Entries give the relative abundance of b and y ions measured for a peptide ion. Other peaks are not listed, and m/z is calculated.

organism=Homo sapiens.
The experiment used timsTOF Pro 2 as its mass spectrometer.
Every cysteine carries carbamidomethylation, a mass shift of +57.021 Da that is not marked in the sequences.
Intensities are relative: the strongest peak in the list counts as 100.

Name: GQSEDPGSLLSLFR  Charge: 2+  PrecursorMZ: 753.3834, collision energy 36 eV
273.119 : 18 b3
322.187 : 27 y2
402.162 : 23 b4
435.271 : 15 y3
517.189 : 35 b5
522.303 : 52 y4
614.242 : 26 b6
635.388 : 32 y5
671.263 : 11 b7
748.472 : 30 y6
758.295 : 27 b8
835.504 : 14 y7
871.379 : 12 b9
892.525 : 33 y8
984.463 : 19 b10
989.578 : 100 y9
1071.495 : 20 b11
1104.605 : 48 y10
1184.579 : 13 b12
1233.647 : 24 y11
1320.679 : 12 y12
1331.648 : 5 b13

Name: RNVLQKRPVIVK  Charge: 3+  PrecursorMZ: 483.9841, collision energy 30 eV
242.156 : 22 b4^2
246.181 : 24 y2
271.151 : 19 b2
306.185 : 17 b5^2
370.220 : 34 b3
370.232 : 16 b6^2
448.283 : 59 b7^2
483.304 : 12 b4
484.324 : 14 y8^2
496.809 : 3 b8^2
546.343 : 88 b9^2
555.386 : 19 y5
590.400 : 16 y10^2
602.885 : 100 b10^2
611.362 : 27 b5
647.422 : 13 y11^2
652.420 : 38 b11^2
711.488 : 4 y6
739.457 : 14 b6
839.583 : 12 y7
967.641 : 7 y8
1080.725 : 3 y9

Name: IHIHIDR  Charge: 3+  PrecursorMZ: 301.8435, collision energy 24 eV
251.150 : 52 b2
290.146 : 56 y2
403.230 : 52 y3
540.289 : 100 y4
653.373 : 52 y5

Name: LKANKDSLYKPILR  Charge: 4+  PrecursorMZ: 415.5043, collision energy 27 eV
242.186 : 30 b2
288.203 : 56 y2
401.287 : 71 y3
495.311 : 40 y8^2
498.340 : 100 y4
552.824 : 48 y9^2
626.435 : 51 y5
789.498 : 16 y6
870.504 : 45 b8
989.614 : 26 y8
1033.568 : 55 b9
1104.641 : 30 y9

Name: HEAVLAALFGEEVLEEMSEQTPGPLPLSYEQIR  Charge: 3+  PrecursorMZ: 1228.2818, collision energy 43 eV
416.262 : 53 y3
550.298 : 51 b5
685.377 : 57 y12^2
692.373 : 47 b7
795.400 : 100 y6
907.968 : 81 y16^2
934.959 : 19 b17^2
952.525 : 19 b9
1005.536 : 58 y8
1107.025 : 89 b20^2
1159.073 : 91 y20^2
1234.586 : 83 b23^2
1369.747 : 42 y12

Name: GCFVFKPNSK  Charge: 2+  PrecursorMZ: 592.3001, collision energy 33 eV
218.059 : 38 b2
365.128 : 83 b3
445.241 : 100 y4
464.196 : 8 b4
573.336 : 53 y5
720.404 : 27 y6
739.360 : 19 b6
819.472 : 19 y7
966.541 : 24 y8

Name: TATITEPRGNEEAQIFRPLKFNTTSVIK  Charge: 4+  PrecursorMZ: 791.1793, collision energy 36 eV
260.197 : 51 y2
274.140 : 72 b3
446.297 : 74 y4
488.271 : 55 b5
648.393 : 17 y6
702.422 : 100 y12^2
762.436 : 62 y7
832.498 : 62 y14^2
909.504 : 86 y8
927.489 : 65 b9
1273.198 : 54 y22^2
1308.182 : 34 b23^2